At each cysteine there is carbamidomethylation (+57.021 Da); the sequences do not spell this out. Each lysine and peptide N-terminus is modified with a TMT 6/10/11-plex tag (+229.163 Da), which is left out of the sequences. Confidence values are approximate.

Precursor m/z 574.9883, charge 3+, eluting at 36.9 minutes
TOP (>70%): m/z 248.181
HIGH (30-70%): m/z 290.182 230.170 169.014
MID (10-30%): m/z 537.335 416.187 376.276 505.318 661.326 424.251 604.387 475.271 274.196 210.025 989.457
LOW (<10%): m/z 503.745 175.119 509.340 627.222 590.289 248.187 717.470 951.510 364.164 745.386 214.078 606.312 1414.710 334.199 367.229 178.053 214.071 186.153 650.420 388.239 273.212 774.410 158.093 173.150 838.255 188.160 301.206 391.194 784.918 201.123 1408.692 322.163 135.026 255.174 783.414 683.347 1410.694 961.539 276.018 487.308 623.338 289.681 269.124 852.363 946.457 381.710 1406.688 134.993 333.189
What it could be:
1. ASSMREDLVEK (99%)
Calculated monoisotopic mass: 1721.9388 Da; Matched intensity: 27%; Bonds covered: 9 of 10; Neutral mass: 1721.943 Da; Residues whose order the peaks leave open: E6-D7
Fragment annotation: cleaved tag = 230.170, y1 = 376.276, y2 = 505.318, y3 = 604.387, b3 = 475.271, b7-NH3 = 989.457, b7^2 = 503.745, y4 = 717.470, b5-NH3 = 745.386, b4 = 606.312, b2 = 388.239, a1 = 273.212, b1 = 301.206, y6 = 961.539, y2-H2O = 487.308, b5^2 = 381.710

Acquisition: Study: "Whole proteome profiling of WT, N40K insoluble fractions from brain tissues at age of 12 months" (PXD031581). Sample organism: Mus musculus. Sample conditions: run type: fraction series; material: hippocampus; time: 12 months of age; extract: RIPA-insoluble fraction (8 M urea, 2% SDS); tmt mix: wild type and N40K transgenic; fraction: 34. The proteins had been digested by trypsin. The instrument in this experiment was Q Exactive HF; ions were fragmented by HCD.